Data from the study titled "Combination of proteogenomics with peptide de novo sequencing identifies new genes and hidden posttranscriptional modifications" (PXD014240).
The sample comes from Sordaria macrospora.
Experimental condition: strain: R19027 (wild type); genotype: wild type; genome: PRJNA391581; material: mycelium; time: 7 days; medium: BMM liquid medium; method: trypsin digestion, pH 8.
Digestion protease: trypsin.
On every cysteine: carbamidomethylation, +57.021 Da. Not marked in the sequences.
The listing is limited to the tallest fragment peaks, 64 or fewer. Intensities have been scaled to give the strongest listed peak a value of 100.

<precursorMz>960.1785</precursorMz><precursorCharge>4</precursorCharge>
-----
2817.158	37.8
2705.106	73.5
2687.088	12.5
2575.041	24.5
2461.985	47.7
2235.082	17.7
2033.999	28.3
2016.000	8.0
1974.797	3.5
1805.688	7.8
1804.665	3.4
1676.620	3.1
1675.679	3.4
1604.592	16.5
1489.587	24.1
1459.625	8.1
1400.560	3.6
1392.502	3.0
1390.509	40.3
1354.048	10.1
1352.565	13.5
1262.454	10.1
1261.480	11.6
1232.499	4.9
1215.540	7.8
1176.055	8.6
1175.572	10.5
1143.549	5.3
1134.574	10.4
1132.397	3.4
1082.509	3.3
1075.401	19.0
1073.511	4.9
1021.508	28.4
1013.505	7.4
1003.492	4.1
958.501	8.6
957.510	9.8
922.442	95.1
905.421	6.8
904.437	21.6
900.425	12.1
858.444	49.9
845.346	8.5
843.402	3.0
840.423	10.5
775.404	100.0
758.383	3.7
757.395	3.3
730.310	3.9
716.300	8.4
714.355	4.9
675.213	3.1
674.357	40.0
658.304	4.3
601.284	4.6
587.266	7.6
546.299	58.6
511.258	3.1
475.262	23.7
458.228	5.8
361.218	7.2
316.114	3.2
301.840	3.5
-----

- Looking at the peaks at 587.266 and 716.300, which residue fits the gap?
  The residue matching the gap of 129.034 is glutamate (E), residue mass 129.043.

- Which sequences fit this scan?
  #1 AKEEEEEDDGEEVDAEGIEDKDIELVM[Oxidation]TQANVSR, high

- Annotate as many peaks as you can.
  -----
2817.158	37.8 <b25>
2705.106	73.5 <?>
2687.088	12.5 <b24-17>
2575.041	24.5 <b23>
2461.985	47.7 <b22>
2235.082	17.7 <?>
2033.999	28.3 <y18>
2016.000	8.0 <y18-18>
1974.797	3.5 <b18>
1805.688	7.8 <?>
1804.665	3.4 <b16>
1676.620	3.1 <?>
1675.679	3.4 <b15>
1604.592	16.5 <b14>
1489.587	24.1 <b13>
1459.625	8.1 <?>
1400.560	3.6 <?>
1392.502	3.0 <?>
1390.509	40.3 <b12>
1354.048	10.1 <?>
1352.565	13.5 <b24^2>
1262.454	10.1 <?>
1261.480	11.6 <b11>
1232.499	4.9 <?>
1215.540	7.8 <?>
1176.055	8.6 <?>
1175.572	10.5 <?>
1143.549	5.3 <?>
1134.574	10.4 <y10>
1132.397	3.4 <?>
1082.509	3.3 <?>
1075.401	19.0 <b9>
1073.511	4.9 <y19-17^2>
1021.508	28.4 <y9>
1013.505	7.4 <?>
1003.492	4.1 <y9-18>
958.501	8.6 <?>
957.510	9.8 <y9-64>
922.442	95.1 <y8>
905.421	6.8 <y8-17>
904.437	21.6 <y8-18>
900.425	12.1 <?>
858.444	49.9 <y8-64>
845.346	8.5 <b7>
843.402	3.0 <?>
840.423	10.5 <?>
775.404	100.0 <y7>
758.383	3.7 <y7-17>
757.395	3.3 <y7-18>
730.310	3.9 <?>
716.300	8.4 <b6>
714.355	4.9 <?>
675.213	3.1 <?>
674.357	40.0 <y6>
658.304	4.3 <?>
601.284	4.6 <?>
587.266	7.6 <b5>
546.299	58.6 <y5>
511.258	3.1 <y9^2>
475.262	23.7 <y4>
458.228	5.8 <b4>
361.218	7.2 <y3>
316.114	3.2 <internal-GEE>
301.840	3.5 <?>
-----

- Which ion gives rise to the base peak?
  You are looking at y7 at m/z 775.404, which corresponds to the last 7 residues (TQANVSR), charge 1+.

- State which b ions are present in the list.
  b4, b5, b6, b7, b9, b11, b12, b13, b14, b15, b16, b18, b22, b23, b24 and b25.